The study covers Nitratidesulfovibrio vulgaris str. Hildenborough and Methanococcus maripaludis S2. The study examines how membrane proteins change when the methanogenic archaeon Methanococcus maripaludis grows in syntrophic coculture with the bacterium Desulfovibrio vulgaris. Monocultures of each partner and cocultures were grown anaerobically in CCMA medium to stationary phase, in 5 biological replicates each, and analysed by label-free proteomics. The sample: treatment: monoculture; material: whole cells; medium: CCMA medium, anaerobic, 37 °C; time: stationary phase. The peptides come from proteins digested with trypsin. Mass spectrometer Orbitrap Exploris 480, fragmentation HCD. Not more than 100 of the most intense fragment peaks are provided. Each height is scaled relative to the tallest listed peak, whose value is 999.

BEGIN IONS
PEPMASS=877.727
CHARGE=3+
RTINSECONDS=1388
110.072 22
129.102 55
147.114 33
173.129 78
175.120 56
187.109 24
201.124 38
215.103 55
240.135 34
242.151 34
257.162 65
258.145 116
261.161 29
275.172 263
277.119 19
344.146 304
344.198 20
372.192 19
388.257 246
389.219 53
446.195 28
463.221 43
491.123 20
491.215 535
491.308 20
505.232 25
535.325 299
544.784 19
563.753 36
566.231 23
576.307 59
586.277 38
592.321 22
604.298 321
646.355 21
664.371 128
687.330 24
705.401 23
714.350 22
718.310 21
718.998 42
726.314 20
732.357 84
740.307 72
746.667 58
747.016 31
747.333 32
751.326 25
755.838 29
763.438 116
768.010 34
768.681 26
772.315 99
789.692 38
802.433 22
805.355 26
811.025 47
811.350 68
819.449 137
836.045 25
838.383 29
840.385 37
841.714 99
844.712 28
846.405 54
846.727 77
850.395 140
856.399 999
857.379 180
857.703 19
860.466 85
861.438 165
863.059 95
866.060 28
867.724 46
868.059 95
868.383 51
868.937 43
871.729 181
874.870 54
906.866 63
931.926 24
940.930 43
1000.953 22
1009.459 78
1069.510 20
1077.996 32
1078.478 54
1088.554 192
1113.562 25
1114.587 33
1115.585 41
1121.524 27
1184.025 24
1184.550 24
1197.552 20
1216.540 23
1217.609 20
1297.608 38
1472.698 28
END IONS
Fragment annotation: 175.120 y1, 592.321 y5, 705.401 y6, 819.449 y7, 1088.554 y10, 544.784 y10²⁺, 755.838 y14²⁺, 940.930 y17²⁺, 1009.459 y18²⁺, 1077.996 y19²⁺, 768.010 y20³⁺, 811.025 y21³⁺, 201.124 b2, 751.326 b6, 772.315 b13²⁺, 906.866 b16²⁺, 257.162 y2-NH3, 802.433 y7-NH3, 931.926 y17-H2O²⁺, 1000.953 y18-NH3²⁺, 173.129 a2, 856.399 precursor-CH4SO³⁺, 871.729 precursor-H2O³⁺, 110.072 imm. H
Call: TVEM(ox)HHEQLPSAEPGDNIGFNVR plus a calcium ion in place of two protons (+37.947 Da), site not determined
Confidence: unlikely, 35%
Alternatives: TVEMH(ox)HEQLPSAEPGDNIGFNVR, carrying a calcium ion in place of two protons (+37.947 Da) at an undetermined site [unlikely, 5%]